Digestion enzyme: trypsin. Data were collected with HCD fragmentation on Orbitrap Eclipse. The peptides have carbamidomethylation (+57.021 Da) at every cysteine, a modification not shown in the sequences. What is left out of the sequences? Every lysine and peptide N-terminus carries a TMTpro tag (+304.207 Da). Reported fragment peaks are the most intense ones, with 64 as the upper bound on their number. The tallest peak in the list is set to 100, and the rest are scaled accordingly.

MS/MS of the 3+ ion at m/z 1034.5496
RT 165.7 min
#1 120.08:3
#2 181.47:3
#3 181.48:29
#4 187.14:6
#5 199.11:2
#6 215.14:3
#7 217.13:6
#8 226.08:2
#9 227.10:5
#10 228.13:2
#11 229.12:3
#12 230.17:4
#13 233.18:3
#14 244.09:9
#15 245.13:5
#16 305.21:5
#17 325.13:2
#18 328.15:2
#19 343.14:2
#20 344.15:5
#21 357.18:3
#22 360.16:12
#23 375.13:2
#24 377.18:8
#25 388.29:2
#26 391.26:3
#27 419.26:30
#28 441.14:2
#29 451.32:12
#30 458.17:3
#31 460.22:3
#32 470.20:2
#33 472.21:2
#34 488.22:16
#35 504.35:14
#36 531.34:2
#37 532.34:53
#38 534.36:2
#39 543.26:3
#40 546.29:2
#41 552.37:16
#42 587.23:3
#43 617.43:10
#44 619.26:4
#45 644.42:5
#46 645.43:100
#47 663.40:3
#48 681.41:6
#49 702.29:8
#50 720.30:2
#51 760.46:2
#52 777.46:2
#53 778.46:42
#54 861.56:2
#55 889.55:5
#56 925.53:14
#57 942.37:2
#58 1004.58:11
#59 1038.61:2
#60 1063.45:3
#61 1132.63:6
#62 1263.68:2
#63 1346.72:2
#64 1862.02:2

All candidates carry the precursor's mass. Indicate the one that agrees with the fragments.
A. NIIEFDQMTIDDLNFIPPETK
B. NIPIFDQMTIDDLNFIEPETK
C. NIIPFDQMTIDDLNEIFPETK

Choice C (NIIPFDQMTIDDLNEIFPETK).

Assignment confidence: almost certain, 99%
Assignments: 645.43: b3, 532.34: b2, 778.46: y4, 419.26: b1, 552.37: y2, 488.22: int(PFDQ), 504.35: a2, 925.53: y5, 451.32: y1, 360.16: int(PFD), 1004.58: b6, 617.43: a3, 244.09: int(DQ), 217.13: int(PF-28), 1132.63: b7, 187.14: int(TI-28), 681.41: y3, 889.55: b5, 305.21: cleaved tag, 344.15: int(IDD), 245.13: int(PF), 227.10: int(PE), 619.26: int(PFDQM), 215.14: int(TI), 357.18: int(LNE), 120.08: imm. F, 663.40: y3-18, 391.26: a1, 229.12: int(ID), 228.13: int(LN), 472.21: int(DLNE), 760.46: y4-18, 328.15: int(PET), 199.11: int(PE-28), 861.56: a5, 534.36: y2-18, 375.13: int(DQM), 1346.72: b9-18, 1038.61: y6, 720.30: int(PFDQMT), 1263.68: b8